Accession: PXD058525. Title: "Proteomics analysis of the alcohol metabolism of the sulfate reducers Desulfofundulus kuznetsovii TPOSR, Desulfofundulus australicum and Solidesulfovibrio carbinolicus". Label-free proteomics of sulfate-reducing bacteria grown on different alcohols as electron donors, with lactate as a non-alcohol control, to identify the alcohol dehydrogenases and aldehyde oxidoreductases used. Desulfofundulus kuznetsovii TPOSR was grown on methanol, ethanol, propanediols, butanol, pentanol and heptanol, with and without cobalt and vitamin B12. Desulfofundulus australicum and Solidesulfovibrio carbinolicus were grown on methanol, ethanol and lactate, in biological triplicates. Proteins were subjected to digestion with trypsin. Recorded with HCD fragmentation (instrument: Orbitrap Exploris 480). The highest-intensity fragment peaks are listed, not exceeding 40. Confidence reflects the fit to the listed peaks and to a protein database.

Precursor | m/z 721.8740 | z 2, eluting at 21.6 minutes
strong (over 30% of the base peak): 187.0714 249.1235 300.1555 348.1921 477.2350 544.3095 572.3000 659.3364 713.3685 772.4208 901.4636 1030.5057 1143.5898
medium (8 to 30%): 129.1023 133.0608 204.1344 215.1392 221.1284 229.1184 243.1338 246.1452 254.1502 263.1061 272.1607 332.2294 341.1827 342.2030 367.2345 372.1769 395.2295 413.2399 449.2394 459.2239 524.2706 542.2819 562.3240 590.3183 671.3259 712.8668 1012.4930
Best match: EGIIEEIDPDKGK
Chance of being right: 0.99
Molecular formula: C62H103N15O24
Calculated mass: 1441.7300 Da
Precursor error: +2.4 ppm
Explained intensity: 73%
Observed mass: 1441.733 Da
Termini: one end was not made by the enzyme
Order taken from the database: E1-G2, P9-D10, G12-K13
Peak assignments:
y1-H2O+	129.1023
b2+	187.0714
y2+	204.1344
internal IE-CO	215.1392
internal ID	229.1184
internal IE	243.1338
a3+	272.1607
b3+	300.1555
y3+	332.2294
internal PDK	341.1827
internal IEE	372.1769
b4-H2O+	395.2295
b4+	413.2399
b5-H2O+	524.2706
b5+	542.2819
y5+	544.3095
y10++	572.3000
y6+	659.3364
b6+	671.3259
parent-H2O++	712.8668
parent-H2O++ isotope	713.3685
y7+	772.4208
y8+	901.4636
y9-H2O+	1012.4930
y9+	1030.5057
y10+	1143.5898